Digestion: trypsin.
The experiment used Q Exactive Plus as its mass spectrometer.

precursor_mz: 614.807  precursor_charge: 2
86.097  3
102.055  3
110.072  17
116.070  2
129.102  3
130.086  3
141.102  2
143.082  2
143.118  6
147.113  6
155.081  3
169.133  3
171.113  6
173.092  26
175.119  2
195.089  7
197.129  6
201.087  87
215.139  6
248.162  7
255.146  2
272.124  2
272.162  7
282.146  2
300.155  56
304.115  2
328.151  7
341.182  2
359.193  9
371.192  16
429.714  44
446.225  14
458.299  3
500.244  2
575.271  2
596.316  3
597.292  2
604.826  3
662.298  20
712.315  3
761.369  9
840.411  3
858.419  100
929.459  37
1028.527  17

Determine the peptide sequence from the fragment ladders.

The neutral mass calculated from the precursor m/z 614.807 and charge 2+ is 1227.599 Da.

Stepping through the y ions from the C-terminus, beginning from water plus a proton (19.018):
y1 147.113: +128.095 = K
y3 359.193: +212.080 = a gap consistent with D + P
y4 446.225: +87.032 = S
y5 575.271: +129.046 = E
y6 662.298: +87.027 = S
y7 761.369: +99.071 = V
y8 858.419: +97.050 = P
y9 929.459: +71.040 = A
y10 1028.527: +99.068 = V
Remainder from the last y ion to MH+: 200.08 = a gap consistent with A + E

b series, read from the N-terminus, starting from a proton (1.007):
b2 201.087: +200.080 = a gap consistent with A + E
b3 300.155: +99.068 = V
b4 371.192: +71.037 = A

That gives [gap 200.080]VAPVSES[gap 212.080]K; these steps do not settle the rest.

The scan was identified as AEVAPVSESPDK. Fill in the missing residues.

Gap 200.080 -> AE (200.080)
Gap 212.080 -> PD (212.080)
Calculated mass 1227.598 Da; observed 1227.599 Da.

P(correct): 0.99
Peaks accounted for: 102.055 -> imm. E, 129.102 -> y1-H2O, 130.086 -> y1-NH3, 143.118 -> int VA-CO, 147.113 -> y1, 169.133 -> int PV-CO, 171.113 -> int VA, 173.092 -> a2, 197.129 -> int PV, 201.087 -> b2, 272.162 -> a3, 282.146 -> b3-H2O, 300.155 -> b3, 304.115 -> int SES, 341.182 -> y3-H2O, 359.193 -> y3, 371.192 -> b4, 429.714 -> y8^2+, 446.225 -> y4, 575.271 -> y5, 597.292 -> int PVSESP, 662.298 -> y6, 761.369 -> y7, 840.411 -> y8-H2O, 858.419 -> y8, 929.459 -> y9, 1028.527 -> y10